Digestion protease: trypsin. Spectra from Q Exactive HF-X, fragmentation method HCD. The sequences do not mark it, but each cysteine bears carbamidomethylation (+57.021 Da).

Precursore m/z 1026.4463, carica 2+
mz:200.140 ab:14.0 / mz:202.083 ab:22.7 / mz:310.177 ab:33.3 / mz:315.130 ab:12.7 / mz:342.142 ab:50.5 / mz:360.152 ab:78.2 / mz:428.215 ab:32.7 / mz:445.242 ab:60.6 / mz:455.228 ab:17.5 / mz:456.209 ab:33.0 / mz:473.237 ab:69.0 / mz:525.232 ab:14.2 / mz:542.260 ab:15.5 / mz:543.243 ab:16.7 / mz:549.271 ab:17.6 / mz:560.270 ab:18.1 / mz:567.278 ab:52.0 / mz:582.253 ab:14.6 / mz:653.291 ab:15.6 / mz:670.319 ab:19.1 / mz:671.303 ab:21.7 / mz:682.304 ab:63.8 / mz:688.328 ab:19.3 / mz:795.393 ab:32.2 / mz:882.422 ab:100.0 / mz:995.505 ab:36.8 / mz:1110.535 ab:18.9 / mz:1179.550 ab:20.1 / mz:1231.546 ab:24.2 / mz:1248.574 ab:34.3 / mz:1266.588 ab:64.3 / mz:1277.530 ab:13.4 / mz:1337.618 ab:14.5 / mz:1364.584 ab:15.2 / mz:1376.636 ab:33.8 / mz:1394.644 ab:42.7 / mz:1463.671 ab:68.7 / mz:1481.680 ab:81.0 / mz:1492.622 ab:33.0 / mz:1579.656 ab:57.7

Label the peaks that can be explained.
310.177 y2; 567.278 y4; 682.304 y5; 795.393 y6; 882.422 y7; 995.505 y8; 1110.535 y9; 1277.530 y10; 1492.622 y13; 1579.656 y14; 360.152 b4; 473.237 b5; 560.270 b6; 688.328 b8; 549.271 y4-H2O; 1179.550 y10-H3PO4; 1266.588 y11-H3PO4; 1337.618 y12-H3PO4; 1394.644 y13-H3PO4; 1481.680 y14-H3PO4; 342.142 b4-H2O; 455.228 b5-H2O; 456.209 b5-NH3; 542.260 b6-H2O; 543.243 b6-NH3; 670.319 b8-H2O; 671.303 b8-NH3; 445.242 a5; 202.083 int(SN)

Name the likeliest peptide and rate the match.
TGSNISGASS(+79.97)DISLDEQYK
Reliability: highly likely, 95%
Could also be: none

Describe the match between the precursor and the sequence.
Error +2.3 ppm vs. calculated m/z 1026.4439.